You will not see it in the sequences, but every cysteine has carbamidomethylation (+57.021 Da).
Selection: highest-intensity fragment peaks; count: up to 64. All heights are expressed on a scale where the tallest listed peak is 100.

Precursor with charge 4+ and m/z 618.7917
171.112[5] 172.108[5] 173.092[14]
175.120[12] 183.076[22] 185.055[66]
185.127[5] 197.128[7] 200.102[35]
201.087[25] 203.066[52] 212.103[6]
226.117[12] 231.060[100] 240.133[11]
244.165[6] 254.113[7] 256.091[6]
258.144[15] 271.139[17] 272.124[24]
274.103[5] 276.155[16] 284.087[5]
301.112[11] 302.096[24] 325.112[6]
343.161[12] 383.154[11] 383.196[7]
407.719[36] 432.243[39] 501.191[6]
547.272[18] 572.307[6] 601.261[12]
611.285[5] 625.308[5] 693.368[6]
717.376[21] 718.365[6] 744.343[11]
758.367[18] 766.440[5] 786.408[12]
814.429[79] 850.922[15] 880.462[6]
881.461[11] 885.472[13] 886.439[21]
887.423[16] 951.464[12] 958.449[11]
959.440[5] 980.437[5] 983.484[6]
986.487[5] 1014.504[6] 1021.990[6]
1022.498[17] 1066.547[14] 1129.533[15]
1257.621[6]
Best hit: DDAQAAEAEAN[Deamidated]KKDEAPVADGVEK (95%)
Calculated mass: 2471.1300 Da; Error: +3.1 ppm; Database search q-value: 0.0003; Neutral mass: 2471.138 Da; Order not fixed by the main ion series: A6-E7, A10-N11, V18-A19, G21-V22, E23-K24
Interpreted peaks:
* 171.112 = int. VA
* 172.108 = int. AQ-28
* 173.092 = int. AE-28
* 183.076 = int. AE-18
* 197.128 = int. PV
* 200.102 = int. AQ
* 201.087 = int. AE
* 203.066 = a2
* 231.060 = b2
* 254.113 = int. AAE-18
* 258.144 = y2-18
* 271.139 = int. AQA
* 272.124 = int. AAE
* 274.103 = a3
* 276.155 = y2
* 284.087 = b3-18
* 302.096 = b3
* 343.161 = int. AAEA
* 407.719 = y8^2+
* 432.243 = y4
* 501.191 = b5
* 547.272 = y5
* 693.368 = y13^2+
* 717.376 = y7
* 786.408 = y15^2+
* 814.429 = y8
* 850.922 = y16^2+
* 885.472 = y9
* 886.439 = y17^2+
* 986.487 = y19^2+
* 1014.504 = y10
* 1021.990 = y20^2+
* 1129.533 = y11
* 1257.621 = y12

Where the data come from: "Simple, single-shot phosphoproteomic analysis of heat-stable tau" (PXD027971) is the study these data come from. The study's record names Macaca mulatta and Rattus norvegicus. Sample details: material: dorsolateral prefrontal cortex; time: 19.5 years of age; age group: aged, low tau phosphorylation; extract: heat-stable fraction, total lysate (unenriched). Proteolysis was carried out with trypsin. The peptides were measured on Q Exactive.